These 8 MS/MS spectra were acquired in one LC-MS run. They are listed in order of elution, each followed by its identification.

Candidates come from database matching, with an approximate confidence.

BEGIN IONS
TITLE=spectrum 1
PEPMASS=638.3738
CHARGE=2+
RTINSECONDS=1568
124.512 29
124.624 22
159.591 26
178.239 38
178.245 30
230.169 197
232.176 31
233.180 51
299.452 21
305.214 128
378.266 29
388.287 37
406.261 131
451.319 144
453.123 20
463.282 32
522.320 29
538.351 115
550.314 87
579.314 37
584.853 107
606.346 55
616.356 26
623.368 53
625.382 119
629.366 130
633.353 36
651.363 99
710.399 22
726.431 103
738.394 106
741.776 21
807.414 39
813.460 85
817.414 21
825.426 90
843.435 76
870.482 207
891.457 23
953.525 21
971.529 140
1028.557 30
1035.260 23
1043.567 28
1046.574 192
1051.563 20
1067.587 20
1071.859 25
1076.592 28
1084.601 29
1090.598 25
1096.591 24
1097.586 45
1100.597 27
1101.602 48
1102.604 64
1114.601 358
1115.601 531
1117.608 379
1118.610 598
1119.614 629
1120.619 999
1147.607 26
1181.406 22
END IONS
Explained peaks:
intact tag	305.214
a1	378.266
b1	406.261
y1	451.319
b2	463.282
a3	522.320
y2	538.351
b3	550.314
a4	623.368
y3	625.382
precursor-H2O²⁺	629.366
b4-H2O	633.353
b4	651.363
a5	710.399
y4	726.431
b5	738.394
b6-H2O	807.414
y5	813.460
b6	825.426
y6	870.482
Likeliest peptide: [TMTpro]-TGSTSSK[TMTpro]
Match probability: 0.99
Other possibilities: -
Share of listed intensity explained: 26%; Bond coverage: 6 of 6; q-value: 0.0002

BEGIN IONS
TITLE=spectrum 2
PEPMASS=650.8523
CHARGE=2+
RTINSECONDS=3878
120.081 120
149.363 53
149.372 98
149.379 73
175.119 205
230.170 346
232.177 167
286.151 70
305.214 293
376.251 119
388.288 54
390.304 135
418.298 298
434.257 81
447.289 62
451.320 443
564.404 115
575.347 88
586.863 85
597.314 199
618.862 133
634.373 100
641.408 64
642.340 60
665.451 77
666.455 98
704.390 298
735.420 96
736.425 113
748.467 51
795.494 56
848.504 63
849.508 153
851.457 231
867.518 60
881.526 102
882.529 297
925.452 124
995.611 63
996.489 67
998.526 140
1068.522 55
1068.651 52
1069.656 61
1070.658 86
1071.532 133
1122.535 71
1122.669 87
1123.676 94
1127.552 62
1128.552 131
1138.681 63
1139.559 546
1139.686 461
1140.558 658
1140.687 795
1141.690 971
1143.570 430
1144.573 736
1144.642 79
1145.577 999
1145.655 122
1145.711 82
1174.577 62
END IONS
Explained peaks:
imm F	120.081
y1	175.119
y2-NH3	286.151
intact tag	305.214
b1	376.251
b2	447.289
b3	575.347
y4	597.314
precursor-NH3²⁺	642.340
b4	704.390
b5	851.457
y7	925.452
b6	998.526
Likeliest peptide: [TMTpro]-AAQEFFQR
Match probability: 0.90
Other possibilities: -
Share of listed intensity explained: 16%; Bond coverage: 7 of 7; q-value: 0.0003

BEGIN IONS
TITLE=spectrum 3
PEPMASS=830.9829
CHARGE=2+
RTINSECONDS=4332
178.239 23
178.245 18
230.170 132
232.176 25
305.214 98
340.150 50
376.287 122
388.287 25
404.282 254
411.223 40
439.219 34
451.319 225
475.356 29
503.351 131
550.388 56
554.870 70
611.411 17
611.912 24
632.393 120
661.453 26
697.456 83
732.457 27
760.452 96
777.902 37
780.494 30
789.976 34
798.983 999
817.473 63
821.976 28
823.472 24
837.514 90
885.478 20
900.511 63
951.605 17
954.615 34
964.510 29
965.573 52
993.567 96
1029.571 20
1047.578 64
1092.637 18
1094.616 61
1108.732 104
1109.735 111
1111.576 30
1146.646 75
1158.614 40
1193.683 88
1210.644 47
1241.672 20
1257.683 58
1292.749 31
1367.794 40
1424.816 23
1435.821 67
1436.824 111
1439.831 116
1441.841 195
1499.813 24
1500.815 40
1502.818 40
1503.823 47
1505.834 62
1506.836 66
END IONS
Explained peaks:
intact tag	305.214
a1	376.287
b1	404.282
y1	451.319
a2	475.356
b2	503.351
y2	550.388
b3	632.393
y3	697.456
a4	732.457
b4	760.452
y4-CH4SO	780.494
precursor-CH4SO²⁺	798.983
b5	817.473
precursor-H2O²⁺	821.976
y5-CH4SO	837.514
b6-CH4SO	900.511
b6	964.510
y6-CH4SO	965.573
y6	1029.571
b7-CH4SO	1047.578
y7-CH4SO	1094.616
b7	1111.576
b8-CH4SO	1146.646
y7	1158.614
y8-CH4SO	1193.683
b8	1210.644
y8	1257.683
Likeliest peptide: [TMTpro]-VVEQGM[Oxidation]FVK[TMTpro]
Match probability: 0.99
Other possibilities: -
Share of listed intensity explained: 62%; Bond coverage: 8 of 8; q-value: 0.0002

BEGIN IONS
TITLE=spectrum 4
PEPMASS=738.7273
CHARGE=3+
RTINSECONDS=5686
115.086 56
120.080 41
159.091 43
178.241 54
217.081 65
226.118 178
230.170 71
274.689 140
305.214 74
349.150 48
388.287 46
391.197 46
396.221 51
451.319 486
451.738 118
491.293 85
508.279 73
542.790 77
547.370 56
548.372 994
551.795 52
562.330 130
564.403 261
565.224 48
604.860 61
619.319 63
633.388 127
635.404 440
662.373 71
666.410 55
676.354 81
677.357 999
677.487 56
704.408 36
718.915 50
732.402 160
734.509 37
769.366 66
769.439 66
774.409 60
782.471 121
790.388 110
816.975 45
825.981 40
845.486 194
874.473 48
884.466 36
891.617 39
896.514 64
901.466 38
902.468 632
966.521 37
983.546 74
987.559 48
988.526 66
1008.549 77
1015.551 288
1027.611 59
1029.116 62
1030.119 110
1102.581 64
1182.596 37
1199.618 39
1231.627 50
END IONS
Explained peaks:
imm F	120.080
imm W	159.091
internal-SE	217.081
internal-PQ	226.118
y2²⁺	274.689
intact tag	305.214
internal-SNF	349.150
y1	451.319
b1	491.293
y2	548.372
b2	562.330
y3	635.404
b3	677.357
b4	774.409
y4	782.471
a5	874.473
y5	896.514
b5	902.468
y6-NH3	966.521
y6	983.546
a6	987.559
b6	1015.551
b7	1102.581
y8-NH3	1182.596
y8	1199.618
b8	1231.627
Likeliest peptide: [TMTpro]-WADPQISESNFSPK[TMTpro]
Match probability: 0.99
Other possibilities: -
Share of listed intensity explained: 65%; Bond coverage: 13 of 13; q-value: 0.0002

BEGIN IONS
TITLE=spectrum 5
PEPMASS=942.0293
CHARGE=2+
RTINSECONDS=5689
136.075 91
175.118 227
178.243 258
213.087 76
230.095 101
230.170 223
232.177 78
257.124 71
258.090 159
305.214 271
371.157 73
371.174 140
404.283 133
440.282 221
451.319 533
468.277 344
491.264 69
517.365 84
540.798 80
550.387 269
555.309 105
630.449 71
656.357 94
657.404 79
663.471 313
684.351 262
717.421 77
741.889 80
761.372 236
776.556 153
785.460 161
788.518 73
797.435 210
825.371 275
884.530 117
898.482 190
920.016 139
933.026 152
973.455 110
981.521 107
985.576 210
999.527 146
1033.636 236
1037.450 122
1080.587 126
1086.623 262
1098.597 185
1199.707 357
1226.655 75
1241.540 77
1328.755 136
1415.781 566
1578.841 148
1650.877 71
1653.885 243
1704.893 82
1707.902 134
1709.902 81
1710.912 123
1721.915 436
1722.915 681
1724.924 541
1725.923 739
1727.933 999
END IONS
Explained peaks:
imm Y	136.075
y1	175.118
intact tag	305.214
a1	440.282
b1	468.277
b2	555.309
a3	656.357
y5	657.404
b3	684.351
y6	785.460
b4	797.435
y7	884.530
b5	898.482
precursor-H2O²⁺	933.026
b6-H2O	981.521
y8	985.576
b6	999.527
b7-H2O	1080.587
y9	1086.623
b7	1098.597
y10	1199.707
b8	1226.655
y11	1328.755
y12	1415.781
b11-NH3	1578.841
Likeliest peptide: [TMTpro]-YSELTTVQQQLIR
Match probability: 0.99
Other possibilities: -
Share of listed intensity explained: 36%; Bond coverage: 9 of 12; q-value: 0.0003

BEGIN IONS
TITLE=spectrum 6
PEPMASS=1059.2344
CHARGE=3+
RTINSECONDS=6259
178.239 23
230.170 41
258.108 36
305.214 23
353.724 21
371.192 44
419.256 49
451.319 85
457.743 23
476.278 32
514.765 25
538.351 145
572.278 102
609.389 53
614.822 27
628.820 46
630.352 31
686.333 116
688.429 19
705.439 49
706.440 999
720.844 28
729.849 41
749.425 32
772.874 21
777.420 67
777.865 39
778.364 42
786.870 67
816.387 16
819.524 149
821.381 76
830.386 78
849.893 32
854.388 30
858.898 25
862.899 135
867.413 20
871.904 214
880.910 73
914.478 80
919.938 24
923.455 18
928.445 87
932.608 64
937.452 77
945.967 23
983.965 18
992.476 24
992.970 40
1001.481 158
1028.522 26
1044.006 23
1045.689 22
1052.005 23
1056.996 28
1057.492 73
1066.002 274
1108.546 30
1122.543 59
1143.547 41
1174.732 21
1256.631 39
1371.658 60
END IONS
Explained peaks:
internal-QE	258.108
intact tag	305.214
y4²⁺	353.724
internal-IQE	371.192
b1	419.256
y1	451.319
b6²⁺	457.743
b2	476.278
b7²⁺	514.765
y2	538.351
b8²⁺	572.278
y3	609.389
b9²⁺	628.820
b4	630.352
b10²⁺	686.333
y4-H2O	688.429
y4	706.440
b11-H2O²⁺	720.844
b11²⁺	729.849
a5	749.425
b5	777.420
b12-H2O²⁺	777.865
b12-NH3²⁺	778.364
b12²⁺	786.870
y5	819.524
b13-H2O²⁺	821.381
b13²⁺	830.386
b14-H2O²⁺	871.904
b14²⁺	880.910
b6	914.478
b15-H2O²⁺	928.445
y6	932.608
b15²⁺	937.452
b16-H2O²⁺	992.476
b16-NH3²⁺	992.970
b16²⁺	1001.481
b7	1028.522
y7	1045.689
b17-H2O²⁺	1056.996
b17-NH3²⁺	1057.492
b17²⁺	1066.002
b18²⁺	1122.543
b8	1143.547
y8	1174.732
b9	1256.631
b10	1371.658
Likeliest peptide: [TMTpro]-NGPGFHNDIDSNSTIQEILIPASK[TMTpro]
Match probability: 0.99
Other possibilities: -
Share of listed intensity explained: 87%; Bond coverage: 22 of 23; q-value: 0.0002

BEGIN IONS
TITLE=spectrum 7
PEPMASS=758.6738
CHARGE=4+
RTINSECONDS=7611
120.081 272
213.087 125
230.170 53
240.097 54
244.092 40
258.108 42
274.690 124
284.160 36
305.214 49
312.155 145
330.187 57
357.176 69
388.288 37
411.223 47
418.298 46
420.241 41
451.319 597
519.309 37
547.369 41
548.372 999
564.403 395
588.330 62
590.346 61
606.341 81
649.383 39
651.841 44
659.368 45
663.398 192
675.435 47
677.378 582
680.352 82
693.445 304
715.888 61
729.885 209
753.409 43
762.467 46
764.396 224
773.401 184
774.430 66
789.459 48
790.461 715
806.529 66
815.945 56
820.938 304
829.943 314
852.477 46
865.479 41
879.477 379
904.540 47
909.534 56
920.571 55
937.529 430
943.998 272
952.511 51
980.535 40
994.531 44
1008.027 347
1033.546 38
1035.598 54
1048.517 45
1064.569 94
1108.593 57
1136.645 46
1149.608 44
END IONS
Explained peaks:
internal-DP	213.087
internal-EQ-H2O	240.097
internal-QD	244.092
internal-EQ	258.108
y2²⁺	274.690
intact tag	305.214
internal-VEQ	357.176
b1	418.298
y1	451.319
y2	548.372
b3	590.346
b9²⁺	651.841
y3	663.398
b10²⁺	680.352
b11²⁺	729.885
b4	753.409
b12-H2O²⁺	764.396
b12²⁺	773.401
y4-NH3	774.430
b13-H2O²⁺	820.938
b13²⁺	829.943
b5	852.477
b14²⁺	879.477
y5	904.540
b15²⁺	943.998
b6	980.535
b16²⁺	1008.027
b17²⁺	1064.569
b7	1108.593
Likeliest peptide: [TMTpro]-IGDYVQQHGGVSLVEQLLQDPK[TMTpro]
Match probability: 0.99
Other possibilities: -
Share of listed intensity explained: 55%; Bond coverage: 18 of 21; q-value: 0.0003

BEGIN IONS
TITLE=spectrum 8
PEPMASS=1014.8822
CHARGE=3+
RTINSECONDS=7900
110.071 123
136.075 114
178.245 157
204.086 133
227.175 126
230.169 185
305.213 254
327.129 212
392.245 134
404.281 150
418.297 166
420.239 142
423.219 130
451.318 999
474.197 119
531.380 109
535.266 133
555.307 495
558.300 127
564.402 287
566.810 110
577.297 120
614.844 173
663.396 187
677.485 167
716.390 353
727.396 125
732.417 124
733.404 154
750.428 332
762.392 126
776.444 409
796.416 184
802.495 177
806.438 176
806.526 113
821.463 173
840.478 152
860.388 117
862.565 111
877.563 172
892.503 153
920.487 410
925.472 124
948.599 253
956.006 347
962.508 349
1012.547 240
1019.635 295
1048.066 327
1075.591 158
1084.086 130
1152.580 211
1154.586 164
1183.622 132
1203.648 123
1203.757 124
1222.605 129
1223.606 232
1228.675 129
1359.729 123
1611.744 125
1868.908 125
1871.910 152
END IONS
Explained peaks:
intact tag	305.213
b1	404.281
y1	451.318
y3-CH4SO	663.396
y3	727.396
b5	776.444
y4	840.478
y14-NH3²⁺	956.006
b9	1228.675
Likeliest peptide: [TMTpro]-VLSGDPQNLSDVDAFNLLLEM[Oxidation]K[TMTpro]
Match probability: 0.90
Other possibilities: -
Share of listed intensity explained: 22%; Bond coverage: 6 of 21; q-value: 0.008

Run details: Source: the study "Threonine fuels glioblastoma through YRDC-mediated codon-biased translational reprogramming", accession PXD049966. Organism: Homo sapiens. The study asks how threonine and the tRNA t6A-modifying enzyme YRDC support elevated translation in glioblastoma stem cells. Proteomes of patient-derived glioblastoma stem cells grown in control or threonine-altered medium were compared using multiplexed TMTpro labelling. Cell pellets lysed in NP-40 buffer with protease and phosphatase inhibitors; 50 µg protein trypsin-digested, TMTpro labelled, fractionated, and analysed on an Orbitrap Fusion Lumos with MS2 acquisition. The sample: strain: GSC456; material: glioblastoma stem cells; health: glioblastoma; fraction: 04. Proteolytic enzyme: trypsin. How were the spectra acquired? On Orbitrap Fusion Lumos, using HCD.